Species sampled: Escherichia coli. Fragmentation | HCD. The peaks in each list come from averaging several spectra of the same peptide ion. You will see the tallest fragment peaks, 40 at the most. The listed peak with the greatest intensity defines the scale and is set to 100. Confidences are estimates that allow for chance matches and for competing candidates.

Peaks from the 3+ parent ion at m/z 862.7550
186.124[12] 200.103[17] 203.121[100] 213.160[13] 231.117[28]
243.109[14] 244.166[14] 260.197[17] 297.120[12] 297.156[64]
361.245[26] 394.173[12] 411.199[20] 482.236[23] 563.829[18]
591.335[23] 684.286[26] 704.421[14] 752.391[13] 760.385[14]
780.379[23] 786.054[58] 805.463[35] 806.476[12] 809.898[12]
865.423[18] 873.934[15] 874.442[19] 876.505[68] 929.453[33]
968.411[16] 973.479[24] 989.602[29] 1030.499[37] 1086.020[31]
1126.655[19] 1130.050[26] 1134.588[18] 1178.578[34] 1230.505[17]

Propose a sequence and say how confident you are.
1. VMPAQNAQQDDFDHLATLTETIK (prob. 0.99)

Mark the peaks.
200.10 (internal AQ) | 203.12 (a2) | 231.12 (b2) | 243.11 (internal QN) | 260.20 (y2) | 297.16 (internal PAQ) | 361.25 (y3) | 411.20 (internal PAQN) | 482.24 (internal PAQNA) | 563.83 (y10(2+)) | 591.34 (y5) | 704.42 (y6) | 752.39 (y13(2+)) | 786.05 (y21(3+)) | 805.46 (y7) | 806.48 (y7+i) | 809.90 (y14(2+)) | 865.42 (y15-17(2+)) | 873.93 (y15(2+)) | 874.44 (y15(2+)+i) | 876.51 (y8) | 929.45 (y16-17(2+)) | 973.48 (y17(2+)) | 1030.50 (y18(2+)) | 1086.02 (y19-17(2+)) | 1126.66 (y10) | 1130.05 (y20(2+)) | 1178.58 (y21(2+))